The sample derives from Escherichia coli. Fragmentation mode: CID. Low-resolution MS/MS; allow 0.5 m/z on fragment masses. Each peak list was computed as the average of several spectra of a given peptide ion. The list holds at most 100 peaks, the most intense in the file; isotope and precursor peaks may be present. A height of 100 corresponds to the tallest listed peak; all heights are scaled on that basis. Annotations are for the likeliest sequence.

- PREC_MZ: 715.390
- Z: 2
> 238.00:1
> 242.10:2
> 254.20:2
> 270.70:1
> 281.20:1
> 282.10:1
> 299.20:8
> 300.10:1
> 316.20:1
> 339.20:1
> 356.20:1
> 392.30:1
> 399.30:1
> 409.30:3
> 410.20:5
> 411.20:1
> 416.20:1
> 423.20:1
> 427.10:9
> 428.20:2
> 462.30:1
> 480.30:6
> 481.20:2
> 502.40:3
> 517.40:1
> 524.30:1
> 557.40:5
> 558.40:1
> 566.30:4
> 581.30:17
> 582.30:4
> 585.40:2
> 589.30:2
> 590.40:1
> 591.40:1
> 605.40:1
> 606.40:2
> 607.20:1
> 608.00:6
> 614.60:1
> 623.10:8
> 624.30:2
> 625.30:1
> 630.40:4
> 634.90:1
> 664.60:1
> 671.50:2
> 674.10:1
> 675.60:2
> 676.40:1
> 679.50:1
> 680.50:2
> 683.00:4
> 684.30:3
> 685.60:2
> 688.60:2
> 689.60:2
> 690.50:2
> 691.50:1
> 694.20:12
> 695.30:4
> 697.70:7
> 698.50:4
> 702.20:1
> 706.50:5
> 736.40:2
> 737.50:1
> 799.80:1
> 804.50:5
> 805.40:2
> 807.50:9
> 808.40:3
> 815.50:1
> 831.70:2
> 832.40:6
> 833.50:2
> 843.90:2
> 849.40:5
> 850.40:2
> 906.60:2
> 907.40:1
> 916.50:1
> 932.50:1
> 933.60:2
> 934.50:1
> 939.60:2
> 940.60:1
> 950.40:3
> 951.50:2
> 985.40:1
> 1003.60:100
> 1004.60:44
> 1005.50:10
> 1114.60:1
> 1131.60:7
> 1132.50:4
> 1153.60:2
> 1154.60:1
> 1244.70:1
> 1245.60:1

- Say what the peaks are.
  480.30 -> y4; 581.30 -> y5; 694.20 -> y6; 807.50 -> y7; 1003.60 -> y9; 502.40 -> y9^2+; 1131.60 -> y10; 566.30 -> y10^2+; 623.10 -> y11^2+; 299.20 -> b3; 427.10 -> b4; 736.40 -> b7; 849.40 -> b8; 950.40 -> b9; 409.30 -> b4-18; 410.20 -> b4-17; 606.40 -> b6-17; 832.40 -> b8-17; 933.60 -> b9-17; 706.50 -> p-18^2+; 411.20 -> b4-17 iso1; 428.20 -> b4 iso1; 481.20 -> y4 iso1; 582.30 -> y5 iso1; 695.30 -> y6 iso1; 737.50 -> b7 iso1; 808.40 -> y7 iso1; 833.50 -> b8-17 iso1; 850.40 -> b8 iso1; 934.50 -> b9-17 iso1; 1004.60 -> y9 iso1; 1132.50 -> y10 iso1

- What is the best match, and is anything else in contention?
  1. ANLQPVLITGM(ox)EK | confident, 99%

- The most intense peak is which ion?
  The m/z 1003.60 peak is y9, meaning the last 9 residues (PVLITGMEK), charge 1+.